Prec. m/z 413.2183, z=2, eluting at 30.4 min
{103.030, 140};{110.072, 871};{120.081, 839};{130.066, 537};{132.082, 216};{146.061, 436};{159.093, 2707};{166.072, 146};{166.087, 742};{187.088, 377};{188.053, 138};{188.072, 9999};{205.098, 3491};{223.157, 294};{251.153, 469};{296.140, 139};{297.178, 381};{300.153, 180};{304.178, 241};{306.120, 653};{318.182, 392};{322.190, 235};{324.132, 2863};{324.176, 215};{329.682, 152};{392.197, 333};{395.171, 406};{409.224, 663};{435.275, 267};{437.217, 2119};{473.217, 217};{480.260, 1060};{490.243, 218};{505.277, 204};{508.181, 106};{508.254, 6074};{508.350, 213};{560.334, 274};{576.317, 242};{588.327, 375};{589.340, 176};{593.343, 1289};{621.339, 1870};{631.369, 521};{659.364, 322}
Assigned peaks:
ion	m/z
y1 +W	205.098
y2 +L	318.182
b3 +GEH	324.132
b4 +I	437.217
b5 +A	508.254
b6 +L	621.339
y1-H2O	187.088
b3-H2O	306.120
b5-H2O	490.243
a3	296.140
a4	409.224
a5	480.260
a6	593.343
internal HI-CO	223.157
internal HI	251.153
internal HIA	322.190
internal HIAL	435.275
immonium H	110.072
immonium W	159.093
Match: GEHIALW (good)
Modifications: none
Elemental formula: C39H56N10O10
Precursor mass error: +4.8 ppm
Intensity explained: 59%
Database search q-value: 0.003
Observed mass: 824.422 Da
Order not fixed by the main ion series: G1-H3

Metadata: The sample was sourced from Desulfofundulus sp. TPOSR. Sample details: strain: TPOSR (DSM 110707); genome: GCF_011393055.1; material: cells; time: mid-exponential phase. Protease used: trypsin. The fragmentation method was HCD, and the measurements were made on Orbitrap Exploris 480.